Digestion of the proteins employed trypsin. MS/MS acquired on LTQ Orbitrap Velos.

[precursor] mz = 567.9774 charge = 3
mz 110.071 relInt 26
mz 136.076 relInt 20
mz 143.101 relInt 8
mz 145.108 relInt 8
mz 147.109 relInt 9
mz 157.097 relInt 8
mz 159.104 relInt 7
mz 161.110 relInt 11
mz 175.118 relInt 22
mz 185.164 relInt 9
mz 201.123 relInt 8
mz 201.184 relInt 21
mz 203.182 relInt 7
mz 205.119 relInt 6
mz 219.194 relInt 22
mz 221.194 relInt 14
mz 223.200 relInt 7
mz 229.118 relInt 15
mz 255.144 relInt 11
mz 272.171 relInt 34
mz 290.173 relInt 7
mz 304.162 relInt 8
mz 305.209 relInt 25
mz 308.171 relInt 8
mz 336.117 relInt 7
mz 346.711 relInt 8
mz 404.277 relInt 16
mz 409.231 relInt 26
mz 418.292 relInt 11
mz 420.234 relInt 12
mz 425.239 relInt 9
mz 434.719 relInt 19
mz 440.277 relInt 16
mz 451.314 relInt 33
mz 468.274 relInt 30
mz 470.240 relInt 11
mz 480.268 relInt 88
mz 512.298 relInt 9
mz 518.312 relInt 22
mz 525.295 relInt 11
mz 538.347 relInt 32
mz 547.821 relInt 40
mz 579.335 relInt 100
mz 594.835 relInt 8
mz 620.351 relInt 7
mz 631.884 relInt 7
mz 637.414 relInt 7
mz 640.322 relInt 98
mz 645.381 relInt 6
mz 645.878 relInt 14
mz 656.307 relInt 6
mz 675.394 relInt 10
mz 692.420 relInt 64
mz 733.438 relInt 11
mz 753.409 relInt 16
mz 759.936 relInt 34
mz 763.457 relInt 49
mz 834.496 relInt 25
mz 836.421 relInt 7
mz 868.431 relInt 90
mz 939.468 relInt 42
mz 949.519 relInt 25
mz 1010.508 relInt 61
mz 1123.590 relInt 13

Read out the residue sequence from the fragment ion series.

With m/z 567.9774 and charge 3+, the precursor has a neutral mass of 1700.910 Da.

Series: y; read from: C-terminus; start: water plus a proton (19.018):
y1 175.118: +156.100 = R
y2 272.171: +97.053 = P
y3 409.231: +137.060 = H
y4 480.268: +71.037 = A
y5 579.335: +99.067 = V
y6 692.420: +113.085 = L/I
y7 763.457: +71.037 = A
y8 834.496: +71.039 = A
y9 949.519: +115.023 = D
The whole peptide (MH+) lies 752.40 above the last y ion, matching unidentified residues

Starting from a proton (1.007), the b series reads from the N-terminus:
b1 468.274: +467.267 = Y with the terminal +304.21
b2 525.295: +57.021 = G
b3 640.322: +115.027 = tentatively D
b4 753.409: +113.087 = L/I
b5 868.431: +115.022 = D
b6 939.468: +71.037 = A
b7 1010.508: +71.040 = A
b8 1123.590: +113.082 = L/I

These steps get as far as [iTRAQ8plex]-YG<gap 115.027>LDAALVAHPR, leaving the gaps open. L stands for leucine or isoleucine, which have the same mass.

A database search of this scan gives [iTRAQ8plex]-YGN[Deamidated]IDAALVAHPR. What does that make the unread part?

The gap of 115.027 is N[Deamidated], calculated 115.027.
The whole peptide comes to 1700.915 Da, against 1700.910 measured.

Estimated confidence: 99%
Interpreted peaks:
175.118: y1
272.171: y2
409.231: y3
205.119: y3++
480.268: y4
579.335: y5
290.173: y5++
692.420: y6
346.711: y6++
763.457: y7
834.496: y8
949.519: y9
468.274: b1
525.295: b2
640.322: b3
753.409: b4
868.431: b5
939.468: b6
1010.508: b7
1123.590: b8
255.144: y2-NH3
675.394: y6-NH3
440.277: a1
201.123: int. N[Deamidated]I-CO
229.118: int. N[Deamidated]I
308.171: int. VAH
110.071: H immonium
136.076: Y immonium